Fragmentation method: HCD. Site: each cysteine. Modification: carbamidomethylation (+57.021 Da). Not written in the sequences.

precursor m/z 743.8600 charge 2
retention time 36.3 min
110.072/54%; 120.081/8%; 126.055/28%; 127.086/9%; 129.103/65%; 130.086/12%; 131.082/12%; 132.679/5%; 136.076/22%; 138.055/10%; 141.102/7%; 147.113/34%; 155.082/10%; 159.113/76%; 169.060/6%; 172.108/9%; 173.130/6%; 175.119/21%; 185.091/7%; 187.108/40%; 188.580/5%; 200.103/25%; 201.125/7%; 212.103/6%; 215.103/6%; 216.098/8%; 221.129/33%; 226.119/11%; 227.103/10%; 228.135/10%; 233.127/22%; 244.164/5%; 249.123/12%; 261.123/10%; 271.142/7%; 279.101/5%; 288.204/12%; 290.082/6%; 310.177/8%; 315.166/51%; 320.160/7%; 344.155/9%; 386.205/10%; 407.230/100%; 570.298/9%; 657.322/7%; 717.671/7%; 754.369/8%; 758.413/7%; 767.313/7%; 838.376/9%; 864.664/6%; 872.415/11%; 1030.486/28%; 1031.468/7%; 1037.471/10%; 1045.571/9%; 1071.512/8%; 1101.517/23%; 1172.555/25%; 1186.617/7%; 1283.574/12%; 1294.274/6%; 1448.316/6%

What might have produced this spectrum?
SVQAAGTQSSYPYK (confidence 0.99)

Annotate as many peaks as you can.
129.103 is y1-H2O | 130.086 is y1-NH3 | 136.076 is Y immonium | 147.113 is y1 | 159.113 is a2 | 172.108 is int. QA-CO | 187.108 is b2 | 200.103 is int. QA | 216.098 is int. QS | 228.135 is int. VQ | 233.127 is int. YP-CO | 261.123 is int. YP | 271.142 is int. QAA | 310.177 is y2 | 315.166 is b3 | 386.205 is b4 | 407.230 is y3 | 570.298 is y4 | 657.322 is y5 | 872.415 is y7 | 1030.486 is y9 | 1101.517 is y10 | 1172.555 is y11 | 1283.574 is y12-NH3